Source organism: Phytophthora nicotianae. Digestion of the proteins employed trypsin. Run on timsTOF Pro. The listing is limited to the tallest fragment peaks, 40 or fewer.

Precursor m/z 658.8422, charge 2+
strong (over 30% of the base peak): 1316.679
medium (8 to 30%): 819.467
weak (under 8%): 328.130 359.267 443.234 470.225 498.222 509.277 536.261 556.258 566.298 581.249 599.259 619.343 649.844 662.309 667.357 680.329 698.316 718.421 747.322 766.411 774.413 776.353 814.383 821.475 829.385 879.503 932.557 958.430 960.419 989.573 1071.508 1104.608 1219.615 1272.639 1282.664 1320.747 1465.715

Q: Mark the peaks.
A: y3+ = 359.267; a5+ = 470.225; b5+ = 498.222; b6-H2O+ = 581.249; b6+ = 599.259; y5+ = 619.343; p-H2O++ = 649.844; b7-H2O+ = 680.329; y6+ = 718.421; y7+ = 819.467; b8+ = 829.385; y8+ = 932.557; b9+ = 958.430; y9+ = 989.573; b10+ = 1071.508; y10+ = 1104.608; y11+ = 1219.615; p+ = 1316.679

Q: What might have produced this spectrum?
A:
- PDDGLTVMEIVK, 99%

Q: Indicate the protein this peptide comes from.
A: Lipase (L915_09899, W2GS81), residues 35 to 46; number of other genes with the same peptide: 3.